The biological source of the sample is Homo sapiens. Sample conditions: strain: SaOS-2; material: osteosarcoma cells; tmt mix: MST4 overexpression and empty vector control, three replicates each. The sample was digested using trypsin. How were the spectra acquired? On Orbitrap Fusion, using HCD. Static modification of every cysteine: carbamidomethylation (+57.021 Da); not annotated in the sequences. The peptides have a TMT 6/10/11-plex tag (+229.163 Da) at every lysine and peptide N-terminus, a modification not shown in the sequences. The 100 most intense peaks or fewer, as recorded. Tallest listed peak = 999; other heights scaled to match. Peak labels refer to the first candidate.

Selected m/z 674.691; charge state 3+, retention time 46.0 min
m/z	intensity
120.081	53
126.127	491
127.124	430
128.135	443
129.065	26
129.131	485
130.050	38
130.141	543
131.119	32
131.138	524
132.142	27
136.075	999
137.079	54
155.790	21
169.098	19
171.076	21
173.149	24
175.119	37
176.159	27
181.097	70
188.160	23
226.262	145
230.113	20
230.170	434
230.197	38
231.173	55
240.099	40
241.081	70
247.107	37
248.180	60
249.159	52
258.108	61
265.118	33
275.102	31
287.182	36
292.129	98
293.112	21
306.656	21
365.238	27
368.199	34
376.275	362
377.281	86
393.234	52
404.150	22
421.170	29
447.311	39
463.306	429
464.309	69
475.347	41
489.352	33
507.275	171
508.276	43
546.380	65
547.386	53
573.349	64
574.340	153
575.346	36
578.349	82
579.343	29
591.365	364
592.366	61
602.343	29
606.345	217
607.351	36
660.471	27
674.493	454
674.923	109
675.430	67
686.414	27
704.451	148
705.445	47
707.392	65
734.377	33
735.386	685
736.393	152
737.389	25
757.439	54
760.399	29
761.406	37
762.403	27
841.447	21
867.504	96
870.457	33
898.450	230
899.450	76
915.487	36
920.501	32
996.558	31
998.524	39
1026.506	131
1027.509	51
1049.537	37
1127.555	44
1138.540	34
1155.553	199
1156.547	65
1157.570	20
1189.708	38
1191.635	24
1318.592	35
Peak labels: 376.275 (y1 +K) | 463.306 (y2 +S) | 591.365 (y3 +Q) | 704.451 (y4 +L) | 867.504 (y5 +Y) | 996.558 (y6 +E) | 393.234 (b1 +Y) | 507.275 (b2 +N) | 606.345 (b3 +V) | 735.386 (b4 +E) | 898.450 (b5 +Y) | 1026.506 (b6 +Q) | 1155.553 (b7 +E) | 573.349 (y3-H2O) | 574.340 (y3-NH3) | 287.182 (y3-H2O²⁺) | 365.238 (a1) | 578.349 (a3) | 707.392 (a4) | 870.457 (a5) | 1127.555 (a7) | 230.113 (internal QE-CO) | 240.099 (internal QE-H2O) | 258.108 (internal QE) | 265.118 (internal EY-CO) | 275.102 (internal EY-H2O) | 292.129 (internal YQ) | 293.112 (internal EY) | 421.170 (internal EYQ) | 136.075 (imm. Y) | 230.170 (whole tag) | 126.127 (tag reporter) | 127.124 (tag reporter) | 128.135 (tag reporter) | 129.131 (tag reporter) | 130.141 (tag reporter) | 131.138 (tag reporter) | 132.142 (tag reporter M+1) | 137.079 (imm. Y M+1) | 231.173 (whole tag M+1) | 377.281 (y1 M+1) | 464.309 (y2 M+1) | 508.276 (b2 M+1) | 575.346 (y3-NH3 M+1) | 592.366 (y3 M+1) | 607.351 (b3 M+1) | 736.393 (b4 M+1) | 737.389 (b4 M+2) | 899.450 (b5 M+1) | 1027.509 (b6 M+1) | 1156.547 (b7 M+1)
Proposed sequence: YNVEYQEYLQSK
Confidence: 99%
Mods: only the fixed ones | Calculated monoisotopic mass: 2021.0512 Da | Explained intensity: 79% | Bonds covered: 11 of 11 | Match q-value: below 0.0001 | Protein: AMSH-like protease (STAMBPL1, Q96FJ0)